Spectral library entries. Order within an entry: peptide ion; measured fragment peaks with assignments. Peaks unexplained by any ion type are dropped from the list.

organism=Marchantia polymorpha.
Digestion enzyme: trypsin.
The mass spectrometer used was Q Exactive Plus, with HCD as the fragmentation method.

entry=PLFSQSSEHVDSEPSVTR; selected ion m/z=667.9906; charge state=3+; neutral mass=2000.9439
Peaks
101.071[13.3] immonium Q
102.055[4.9] immonium E
110.071[21.3] immonium H
120.081[11.1] immonium F
175.119[19.6] y1
183.149[97.9] a2
211.144[57.0] b2
216.095[3.5] internal-SQ
280.162[3.0] y5²⁺
358.210[9.8] b3
507.238[13.7] b9²⁺
559.318[33.9] y5
563.776[12.7] y10²⁺
661.982[3.5] p-H2O³⁺
671.812[3.9] y12²⁺
688.357[3.5] y6
715.327[13.9] y13²⁺
770.350[6.2] y14-H2O²⁺
770.848[12.5] b14²⁺
775.394[20.3] y7
779.356[7.7] y14²⁺
813.862[5.4] y15-H2O²⁺
822.874[48.9] y15²⁺
887.405[11.7] y16-H2O²⁺
890.420[42.8] y8
896.409[100.0] y16²⁺
952.949[33.8] y17²⁺
989.486[24.2] y9
1126.549[13.2] y10
1429.654[5.7] y13
//
Certainty: firm

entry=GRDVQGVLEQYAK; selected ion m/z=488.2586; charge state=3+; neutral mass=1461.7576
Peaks
101.071[47.1] immonium Q
102.055[17.6] immonium E
129.102[97.4] y1-H2O
130.086[31.7] y1-NH3
136.075[65.9] immonium Y
147.113[56.9] y1
201.124[15.7] y2-NH3
218.150[16.9] y2
329.156[13.8] b3
371.192[18.3] internal-LEQ
376.202[13.4] y6²⁺
381.214[22.2] y3
428.224[27.6] b4
492.249[15.1] y4-NH3
509.270[19.8] y4
556.282[23.0] b5
585.311[20.3] a6
596.278[18.4] b6-NH3
613.304[100.0] b6
620.303[13.6] y5-H2O
638.313[53.8] y5
684.375[24.8] a7
712.374[35.7] b7
751.396[84.2] y6
907.492[16.0] y8
//
Certainty: firm

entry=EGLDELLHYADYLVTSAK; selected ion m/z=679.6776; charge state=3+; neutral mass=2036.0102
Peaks
102.055[22.5] a1
110.071[42.4] immonium H
129.102[19.8] y1-H2O
130.086[11.6] y1-NH3
136.075[100.0] immonium Y
147.112[24.9] y1
159.076[10.7] a2
169.060[30.0] b2-H2O
187.071[32.7] b2
201.123[7.3] y2-NH3
218.149[18.4] y2
229.117[11.0] internal-LD
245.076[49.2] internal-DE
251.149[28.4] internal-LH
273.133[10.6] internal-HY-CO
282.143[28.2] b3-H2O
301.128[16.0] internal-HY
305.180[34.1] y3
358.160[25.5] internal-LDE
364.233[15.6] internal-LLH
397.170[44.5] b4-H2O
406.228[65.6] y4
414.212[9.5] internal-LHY
487.191[17.3] internal-HYAD
505.295[73.5] y5
526.212[27.4] b5-H2O
618.380[35.4] y6
634.316[85.4] y11²⁺
639.299[16.5] b6-H2O
690.859[26.3] y12²⁺
747.398[21.8] y13²⁺
781.442[32.2] y7
802.915[24.2] y14-H2O²⁺
811.921[26.1] y14²⁺
860.430[9.0] y15-H2O²⁺
860.927[10.6] y15-NH3²⁺
869.434[63.3] y15²⁺
889.436[18.5] b8-H2O
896.467[37.7] y8
925.974[10.5] y16²⁺
954.487[15.1] y17²⁺
967.505[51.3] y9
1052.509[11.6] b9-H2O
1130.568[66.4] y10
1238.565[28.4] b11-H2O
1267.625[24.4] y11
1401.622[12.8] b12-H2O
//
Certainty: firm